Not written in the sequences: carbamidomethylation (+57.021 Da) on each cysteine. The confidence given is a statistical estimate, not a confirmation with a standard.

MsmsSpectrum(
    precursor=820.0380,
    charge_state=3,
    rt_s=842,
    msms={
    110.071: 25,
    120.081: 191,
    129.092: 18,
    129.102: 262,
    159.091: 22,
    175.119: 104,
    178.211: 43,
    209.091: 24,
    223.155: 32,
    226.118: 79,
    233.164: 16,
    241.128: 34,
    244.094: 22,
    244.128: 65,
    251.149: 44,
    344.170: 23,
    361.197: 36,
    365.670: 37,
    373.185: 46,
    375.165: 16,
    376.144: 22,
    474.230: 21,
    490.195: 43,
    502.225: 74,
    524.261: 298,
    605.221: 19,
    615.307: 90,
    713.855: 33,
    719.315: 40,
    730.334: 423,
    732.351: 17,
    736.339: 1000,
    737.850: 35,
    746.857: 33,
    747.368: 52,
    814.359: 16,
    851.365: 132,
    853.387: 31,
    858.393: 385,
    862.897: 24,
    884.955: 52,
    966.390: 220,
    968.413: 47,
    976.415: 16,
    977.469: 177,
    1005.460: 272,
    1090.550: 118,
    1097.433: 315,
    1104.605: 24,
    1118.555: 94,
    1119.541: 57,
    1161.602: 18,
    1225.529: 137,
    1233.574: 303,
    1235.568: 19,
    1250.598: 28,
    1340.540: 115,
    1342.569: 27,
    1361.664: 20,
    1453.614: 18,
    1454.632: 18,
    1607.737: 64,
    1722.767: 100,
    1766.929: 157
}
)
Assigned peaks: y1 (175.119), y2 (361.197), y3 (524.261), y5 (736.339), y6 (851.365), y7 (966.390), y8 (1097.433), y9 (1225.529), b3 (373.185), b4 (502.225), b5 (615.307), b6 (730.334), b6++ (365.670), b7 (858.393), b8 (1005.460), b9 (1118.555), b10 (1233.574), b11 (1361.664), b12++ (746.857), b13 (1607.737), b14 (1722.767), y2-NH3 (344.170), y5-NH3 (719.315), b2-NH3 (241.128), b12-H2O++ (737.850), a4 (474.230), a8 (977.469), a9 (1090.550), prec-NH3+++ (814.359), int DQ (244.094), int DK (244.128), int DKMD (490.195), imm F (120.081), imm W (159.091)
Peptide call: TRDELDQFLDKMDDPDYWR
P(correct): 0.99
PTMs: none
Theoretical neutral mass: 2457.0907 Da
Precursor error: +0.6 ppm
Matched intensity: 79%
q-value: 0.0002
Neutral mass: 2457.092 Da
Residues the ladder does not order: T1-D3, P15-D16

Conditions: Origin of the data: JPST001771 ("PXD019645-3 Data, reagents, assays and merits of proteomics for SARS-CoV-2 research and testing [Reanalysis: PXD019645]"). Conditions of this sample: material: cells. Proteolytic enzyme: trypsin. Note that the instrument was Orbitrap Fusion Lumos.